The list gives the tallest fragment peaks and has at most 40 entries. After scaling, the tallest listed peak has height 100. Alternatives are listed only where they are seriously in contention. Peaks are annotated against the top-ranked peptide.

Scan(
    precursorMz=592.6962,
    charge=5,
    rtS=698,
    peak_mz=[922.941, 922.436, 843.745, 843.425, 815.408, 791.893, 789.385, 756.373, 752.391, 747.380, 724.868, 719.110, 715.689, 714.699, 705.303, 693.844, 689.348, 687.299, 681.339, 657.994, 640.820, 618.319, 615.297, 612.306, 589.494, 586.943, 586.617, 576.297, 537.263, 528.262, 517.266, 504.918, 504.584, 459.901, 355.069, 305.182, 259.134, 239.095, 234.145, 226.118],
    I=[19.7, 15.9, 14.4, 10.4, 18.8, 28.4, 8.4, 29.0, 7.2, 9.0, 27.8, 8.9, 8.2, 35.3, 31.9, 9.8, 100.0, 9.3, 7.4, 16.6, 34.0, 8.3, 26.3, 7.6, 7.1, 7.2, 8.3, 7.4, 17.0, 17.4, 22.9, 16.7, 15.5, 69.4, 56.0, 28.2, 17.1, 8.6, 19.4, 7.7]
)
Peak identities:
234.145,y2
305.182,y3
517.266,y5
259.134,y5^2
612.306,y11^2
640.820,y12^2
689.348,y13^2
459.901,y13^3
724.868,y14^2
789.385,y15^2
922.436,y17^2
615.297,y17^3
657.994,y18^3
714.699,y20^3
752.391,y21^3
843.425,y24^3
705.303,b7
756.373,b14^2
504.584,b14^3
791.893,b15^2
528.262,b15^3
687.299,b7-18
618.319,b12-18^2
226.118,int(APG)
504.918,b14^3 iso1
922.941,y17^2 iso1
Suggested sequence: STDKGESLGIKHEEAPGHRPTTNPN(+0.98)ASK (90%)
Mods: deamidation on N25
Molecular formula: C123H199N39O46
From protein: Cysteine and glycine-rich protein 1 (CSRP1, P21291)
Residues: 81-108
Organism: Homo sapiens
Order taken from the database: S1-K4, G5-S7, G9-I10, H12-E13, H18-N23, P24-N25, S27-K28

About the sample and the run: The sample material stems from Homo sapiens. The sample: material: saphenous vein tissue; clinical group: varicose vein; extract: 4 M guanidine hydrochloride extract. These are HCD spectra.